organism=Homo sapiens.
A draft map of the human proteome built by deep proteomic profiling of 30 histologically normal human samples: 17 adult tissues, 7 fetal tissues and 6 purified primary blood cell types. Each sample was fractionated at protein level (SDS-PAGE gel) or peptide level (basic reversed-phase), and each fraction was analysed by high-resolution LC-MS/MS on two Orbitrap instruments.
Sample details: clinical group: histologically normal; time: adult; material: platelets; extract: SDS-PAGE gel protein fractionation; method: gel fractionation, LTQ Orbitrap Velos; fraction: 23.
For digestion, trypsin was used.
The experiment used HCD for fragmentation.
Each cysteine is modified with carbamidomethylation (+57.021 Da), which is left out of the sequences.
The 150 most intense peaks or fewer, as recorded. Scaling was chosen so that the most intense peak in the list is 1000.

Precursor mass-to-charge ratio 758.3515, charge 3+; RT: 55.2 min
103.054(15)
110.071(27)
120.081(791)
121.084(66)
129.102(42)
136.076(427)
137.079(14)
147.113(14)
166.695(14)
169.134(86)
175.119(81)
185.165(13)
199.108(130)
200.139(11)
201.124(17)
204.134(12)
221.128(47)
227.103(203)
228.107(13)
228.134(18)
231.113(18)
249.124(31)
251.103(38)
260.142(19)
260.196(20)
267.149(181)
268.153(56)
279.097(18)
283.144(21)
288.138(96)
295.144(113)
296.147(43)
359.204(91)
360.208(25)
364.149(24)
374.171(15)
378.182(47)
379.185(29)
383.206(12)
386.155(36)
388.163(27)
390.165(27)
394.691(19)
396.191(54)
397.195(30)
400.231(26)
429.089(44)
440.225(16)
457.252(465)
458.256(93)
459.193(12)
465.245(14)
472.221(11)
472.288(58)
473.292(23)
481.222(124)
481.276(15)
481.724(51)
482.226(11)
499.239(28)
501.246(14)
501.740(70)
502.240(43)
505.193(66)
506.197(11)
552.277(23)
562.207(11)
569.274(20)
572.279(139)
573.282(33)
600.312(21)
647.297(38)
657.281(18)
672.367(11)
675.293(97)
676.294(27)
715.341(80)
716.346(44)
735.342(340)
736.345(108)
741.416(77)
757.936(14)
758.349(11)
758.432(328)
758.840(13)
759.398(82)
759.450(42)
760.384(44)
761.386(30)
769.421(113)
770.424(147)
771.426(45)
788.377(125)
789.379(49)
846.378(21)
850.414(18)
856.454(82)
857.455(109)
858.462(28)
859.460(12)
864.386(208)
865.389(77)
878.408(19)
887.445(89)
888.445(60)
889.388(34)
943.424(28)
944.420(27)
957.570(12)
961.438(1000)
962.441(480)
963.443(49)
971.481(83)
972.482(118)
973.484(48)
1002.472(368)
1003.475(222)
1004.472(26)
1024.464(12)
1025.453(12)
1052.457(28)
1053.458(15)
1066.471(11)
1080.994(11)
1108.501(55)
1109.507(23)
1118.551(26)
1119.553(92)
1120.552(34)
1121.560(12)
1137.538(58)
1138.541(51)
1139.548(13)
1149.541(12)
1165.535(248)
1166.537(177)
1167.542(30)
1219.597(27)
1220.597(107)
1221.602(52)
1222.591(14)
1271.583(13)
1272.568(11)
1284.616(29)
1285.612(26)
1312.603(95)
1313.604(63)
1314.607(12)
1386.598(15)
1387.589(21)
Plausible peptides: {"(+43.01)-IMYSHLVDYFPEYDGPQR": "high"}
Monoisotopic mass: 2272.0259 Da
Precursor neutral mass: 2272.033 Da
Order taken from the database: I1-M2, Y3-H5, P16-Q17
Assigned peaks:
175.119 y1
400.231 y3
457.252 y4
572.279 y5
735.342 y6
864.386 y7
961.438 y8
481.222 y8²⁺
1108.501 y9
1386.598 y11
288.138 b2
675.293 b5
788.377 b6
394.691 b6²⁺
887.445 b7
1002.472 b8
501.740 b8²⁺
1165.535 b9
1312.603 b10
383.206 y3-NH3
440.225 y4-NH3
846.378 y7-H2O
943.424 y8-H2O
472.221 y8-H2O²⁺
657.281 b5-H2O
129.102 a1
260.142 a2
647.297 a5
760.384 a6
1137.538 a9
1284.616 a10
758.349 precursor³⁺
199.108 internal-PE-CO
227.103 internal-PE
251.103 internal-YS
279.097 internal-DY
374.171 internal-FPE
388.163 internal-YSH
390.165 internal-PEY
465.245 internal-HLVD
501.246 internal-YSHL
505.193 internal-PEYD
110.071 immonium H
120.081 immonium F
136.076 immonium Y
121.084 immonium F+i
137.079 immonium Y+i
228.107 internal-PE+i
458.256 y4+i
481.724 y8²⁺+i
482.226 y8²⁺+2i
502.240 b8²⁺+i
506.197 internal-PEYD+i
573.282 y5+i
676.294 b5+i
736.345 y6+i
761.386 a6+i
789.379 b6+i
865.389 y7+i
888.445 b7+i
944.420 y8-H2O+i
962.441 y8+i
963.443 y8+2i
1003.475 b8+i
1004.472 b8+2i
1109.507 y9+i
1138.541 a9+i
1139.548 a9+2i
1166.537 b9+i
1167.542 b9+2i
1285.612 a10+i
1313.604 b10+i
1314.607 b10+2i